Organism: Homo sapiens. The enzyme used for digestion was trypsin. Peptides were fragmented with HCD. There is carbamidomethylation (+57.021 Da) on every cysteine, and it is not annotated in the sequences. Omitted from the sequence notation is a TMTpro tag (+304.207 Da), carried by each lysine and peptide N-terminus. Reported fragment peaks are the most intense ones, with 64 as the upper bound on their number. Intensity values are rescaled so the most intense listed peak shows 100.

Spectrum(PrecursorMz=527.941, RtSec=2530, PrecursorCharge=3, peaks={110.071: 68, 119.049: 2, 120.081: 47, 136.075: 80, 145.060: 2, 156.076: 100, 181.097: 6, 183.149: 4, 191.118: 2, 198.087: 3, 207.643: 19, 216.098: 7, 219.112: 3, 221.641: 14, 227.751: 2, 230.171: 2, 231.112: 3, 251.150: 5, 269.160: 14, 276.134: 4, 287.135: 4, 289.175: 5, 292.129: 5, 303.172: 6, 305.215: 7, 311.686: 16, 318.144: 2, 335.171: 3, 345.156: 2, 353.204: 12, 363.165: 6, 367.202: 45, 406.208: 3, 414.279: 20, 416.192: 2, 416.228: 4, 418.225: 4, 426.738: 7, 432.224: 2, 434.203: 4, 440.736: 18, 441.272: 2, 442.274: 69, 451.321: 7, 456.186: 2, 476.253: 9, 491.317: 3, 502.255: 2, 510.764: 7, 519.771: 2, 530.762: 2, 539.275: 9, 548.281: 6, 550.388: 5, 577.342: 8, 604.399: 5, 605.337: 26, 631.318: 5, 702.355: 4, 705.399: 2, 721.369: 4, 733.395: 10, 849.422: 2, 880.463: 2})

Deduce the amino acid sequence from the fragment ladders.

The precursor at m/z 527.941 with charge 3+ has a neutral mass of 1580.801 Da.

y-ion series, C-terminus onward, starting at 19.018 (water plus a proton):
y1 156.076: +137.058 = H
y2 269.160: +113.084 = L/I
y3 416.228: +147.068 = F
y ion 631.318: +215.090 = a gap that may be N + T, or Q + S (this step gives no order)
y ion 702.355: +71.037 = A
y ion 849.422: +147.067 = F
From the last y ion up to MH+: 732.39 = an unassigned stretch

b series, read from the N-terminus, beginning at a proton (1.007):
b1 442.274: +441.267 = H with the terminal +304.21
b2 605.337: +163.063 = Y
b3 733.395: +128.058 = Q
b4 880.463: +147.068 = F

So far the sequence reads HYQFA<215.090>FLH, with masses in place of the unread parts. L = Leu or Ile.

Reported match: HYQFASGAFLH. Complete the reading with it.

- SGA: calculated 215.091, observed 215.090
Calculated mass 1580.806 Da; observed 1580.801 Da.

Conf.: 0.99
Peak assignments: 156.076 (y1), 269.160 (y2), 416.228 (y3), 631.318 (y6), 702.355 (y7), 849.422 (y8), 442.274 (b1), 221.641 (b1++), 605.337 (b2), 303.172 (b2++), 733.395 (b3), 367.202 (b3++), 880.463 (b4), 440.736 (b4++), 476.253 (b5++), 519.771 (b6++), 548.281 (b7++), 251.150 (y2-H2O), 432.224 (b4-NH3++), 510.764 (b6-H2O++), 539.275 (b7-H2O++), 414.279 (a1), 577.342 (a2), 705.399 (a3), 145.060 (internal-SG), 191.118 (internal-FA-CO), 198.087 (internal-ASG-H2O), 216.098 (internal-ASG), 219.112 (internal-FA), 276.134 (internal-QF), 287.135 (internal-ASGA), 292.129 (internal-YQ), 363.165 (internal-FASG), 434.203 (internal-QFAS), 110.071 (immonium H), 120.081 (immonium F), 136.075 (immonium Y), 305.215 (cleaved tag)